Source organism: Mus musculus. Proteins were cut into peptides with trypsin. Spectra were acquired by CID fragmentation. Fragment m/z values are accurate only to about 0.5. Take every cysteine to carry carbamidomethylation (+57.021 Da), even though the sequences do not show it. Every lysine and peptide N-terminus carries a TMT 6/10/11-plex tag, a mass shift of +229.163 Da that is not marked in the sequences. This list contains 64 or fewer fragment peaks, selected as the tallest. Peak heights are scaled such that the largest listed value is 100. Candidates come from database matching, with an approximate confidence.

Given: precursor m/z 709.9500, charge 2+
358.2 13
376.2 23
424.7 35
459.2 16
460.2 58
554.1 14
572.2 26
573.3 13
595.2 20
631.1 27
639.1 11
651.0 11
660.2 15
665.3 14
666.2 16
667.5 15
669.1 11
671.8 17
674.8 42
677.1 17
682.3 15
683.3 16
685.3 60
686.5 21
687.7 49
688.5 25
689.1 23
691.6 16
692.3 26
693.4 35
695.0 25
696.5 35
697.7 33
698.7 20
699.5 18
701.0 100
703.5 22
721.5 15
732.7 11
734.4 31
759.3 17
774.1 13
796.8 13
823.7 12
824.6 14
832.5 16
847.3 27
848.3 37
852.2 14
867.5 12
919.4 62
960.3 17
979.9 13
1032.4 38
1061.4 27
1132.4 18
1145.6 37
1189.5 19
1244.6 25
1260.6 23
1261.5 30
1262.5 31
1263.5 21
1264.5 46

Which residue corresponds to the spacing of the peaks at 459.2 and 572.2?
It works out to 113.0, which fits leucine or isoleucine (L/I) (residue mass 113.1).

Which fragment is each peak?
459.2: b3, 554.1: b4-H2O or y5-NH3, 572.2: b4, 573.3: b4 isotope, 685.3: b5, 686.5: b5 isotope, 701.0: precursor-H2O^2, 734.4: y6, 847.3: y7, 848.3: b6, 919.4: b7, 960.3: y8, 1032.4: b8, 1061.4: y9, 1145.6: b9, 1244.6: b10

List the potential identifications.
{"GATLLYALLVR": "99%"}

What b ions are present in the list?
b3, b4, b5, b6, b7, b8, b9 and b10.

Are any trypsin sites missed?
It has none.

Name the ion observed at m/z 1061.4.
The peak at m/z 1061.4 comes from y9, that is, the last 9 residues (TLLYALLVR), charge 1+.